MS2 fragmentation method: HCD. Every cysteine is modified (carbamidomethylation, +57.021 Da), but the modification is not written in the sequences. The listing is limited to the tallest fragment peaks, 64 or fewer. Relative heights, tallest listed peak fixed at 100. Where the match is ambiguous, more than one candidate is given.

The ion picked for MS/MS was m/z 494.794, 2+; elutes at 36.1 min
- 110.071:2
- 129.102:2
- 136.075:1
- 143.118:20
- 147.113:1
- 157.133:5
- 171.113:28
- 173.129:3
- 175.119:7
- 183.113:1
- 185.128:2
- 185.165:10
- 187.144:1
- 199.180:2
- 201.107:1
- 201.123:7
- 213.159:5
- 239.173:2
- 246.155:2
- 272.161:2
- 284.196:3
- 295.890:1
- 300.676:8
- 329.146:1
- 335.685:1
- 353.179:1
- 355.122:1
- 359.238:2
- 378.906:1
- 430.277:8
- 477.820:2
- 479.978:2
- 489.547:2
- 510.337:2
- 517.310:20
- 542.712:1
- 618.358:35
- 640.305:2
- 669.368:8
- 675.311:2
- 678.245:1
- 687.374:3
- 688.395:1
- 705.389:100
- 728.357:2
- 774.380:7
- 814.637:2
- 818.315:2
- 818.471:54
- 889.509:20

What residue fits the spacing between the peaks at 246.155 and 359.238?
The separation is 113.083, consistent with leucine or isoleucine (L/I) at residue mass 113.084.

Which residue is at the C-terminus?
R = arginine.

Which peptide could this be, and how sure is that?
VAISTSALAR 99%

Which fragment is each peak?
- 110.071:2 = ?
- 129.102:2 = ?
- 136.075:1 = ?
- 143.118:20 = a2
- 147.113:1 = ?
- 157.133:5 = internal AI-CO
- 171.113:28 = b2
- 173.129:3 = internal IS-CO
- 175.119:7 = y1
- 183.113:1 = internal IS-H2O
- 185.128:2 = internal AI
- 185.165:10 = ?
- 187.144:1 = ?
- 199.180:2 = ?
- 201.107:1 = ?
- 201.123:7 = internal IS
- 213.159:5 = ?
- 239.173:2 = ?
- 246.155:2 = y2
- 272.161:2 = internal AIS
- 284.196:3 = b3
- 295.890:1 = ?
- 300.676:8 = y6-H2O 2+
- 329.146:1 = ?
- 335.685:1 = ?
- 353.179:1 = ?
- 355.122:1 = ?
- 359.238:2 = y3
- 378.906:1 = ?
- 430.277:8 = y4
- 477.820:2 = ?
- 479.978:2 = ?
- 489.547:2 = ?
- 510.337:2 = ?
- 517.310:20 = y5
- 542.712:1 = ?
- 618.358:35 = y6
- 640.305:2 = ?
- 669.368:8 = ?
- 675.311:2 = ?
- 678.245:1 = ?
- 687.374:3 = y7-H2O
- 688.395:1 = ?
- 705.389:100 = y7
- 728.357:2 = ?
- 774.380:7 = ?
- 814.637:2 = ?
- 818.315:2 = ?
- 818.471:54 = y8
- 889.509:20 = y9

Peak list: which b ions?
b2 and b3.